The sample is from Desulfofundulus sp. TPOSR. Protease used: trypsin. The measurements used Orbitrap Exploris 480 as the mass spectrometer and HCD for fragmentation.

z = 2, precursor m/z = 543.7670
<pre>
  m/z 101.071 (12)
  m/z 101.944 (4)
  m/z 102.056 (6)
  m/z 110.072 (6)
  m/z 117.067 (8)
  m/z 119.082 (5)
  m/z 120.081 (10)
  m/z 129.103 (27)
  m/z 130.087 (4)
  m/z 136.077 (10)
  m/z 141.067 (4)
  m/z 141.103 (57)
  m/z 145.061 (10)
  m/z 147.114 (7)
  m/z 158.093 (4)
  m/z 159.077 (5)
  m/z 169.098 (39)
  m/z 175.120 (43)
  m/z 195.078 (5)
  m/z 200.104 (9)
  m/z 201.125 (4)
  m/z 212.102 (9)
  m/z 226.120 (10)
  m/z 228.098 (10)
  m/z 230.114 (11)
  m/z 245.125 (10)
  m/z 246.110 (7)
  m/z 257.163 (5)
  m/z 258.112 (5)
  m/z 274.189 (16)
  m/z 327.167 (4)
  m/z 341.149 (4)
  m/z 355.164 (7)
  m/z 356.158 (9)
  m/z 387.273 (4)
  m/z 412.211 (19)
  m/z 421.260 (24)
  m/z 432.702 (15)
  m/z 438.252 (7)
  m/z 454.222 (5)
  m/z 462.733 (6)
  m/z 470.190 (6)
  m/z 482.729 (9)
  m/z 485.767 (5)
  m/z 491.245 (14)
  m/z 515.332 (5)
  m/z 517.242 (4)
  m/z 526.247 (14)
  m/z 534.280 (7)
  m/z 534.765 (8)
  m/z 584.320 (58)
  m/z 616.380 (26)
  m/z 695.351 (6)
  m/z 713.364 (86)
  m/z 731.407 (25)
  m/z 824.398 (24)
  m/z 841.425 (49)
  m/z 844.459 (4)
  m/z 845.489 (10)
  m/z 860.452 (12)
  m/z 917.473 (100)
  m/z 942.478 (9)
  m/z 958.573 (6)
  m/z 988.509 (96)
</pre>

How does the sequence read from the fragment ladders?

Taking the precursor at m/z 543.7670 with its charge of 2+, we get a neutral mass of 1085.519 Da.

y series, reading in from the C-terminus, initial value water plus a proton (19.018):
y1 175.120: +156.102 = R
y2 274.189: +99.069 = V
y3 421.260: +147.071 = F
y4 584.320: +163.060 = Y
y5 713.364: +129.044 = E
y6 841.425: +128.061 = Q
y7 942.478: +101.053 = T
MH+ minus the last y ion: 144.05 = possibly G + S

Reading from the N-terminal end, the b series starts at a proton (1.007):
b2 145.061: +144.054 = possibly G + S
b3 246.110: +101.049 = T

Putting the steps together: <gap 144.054>TQEYFVR. This is not a full sequence.

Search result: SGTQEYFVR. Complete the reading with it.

SG accounts for the 144.054 gap (calc. 144.053).
The whole peptide comes to 1085.514 Da, against 1085.519 measured.

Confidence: 99%
Interpreted peaks:
175.12,y1
274.19,y2
421.26,y3
584.32,y4
713.36,y5
841.43,y6
942.48,y7
145.06,b2
246.11,b3
158.09,y1-NH3
257.16,y2-NH3
695.35,y5-H2O
824.40,y6-NH3
412.21,y6-H2O²⁺
462.73,y7-H2O²⁺
491.25,y8-H2O²⁺
228.10,b3-H2O
356.16,b4-H2O
117.07,a2
534.77,p-H2O²⁺
141.07,internal GT-H2O
159.08,internal GT
212.10,internal TQ-H2O
230.11,internal TQ
258.11,internal QE
101.07,Q immonium
102.06,E immonium
120.08,F immonium
136.08,Y immonium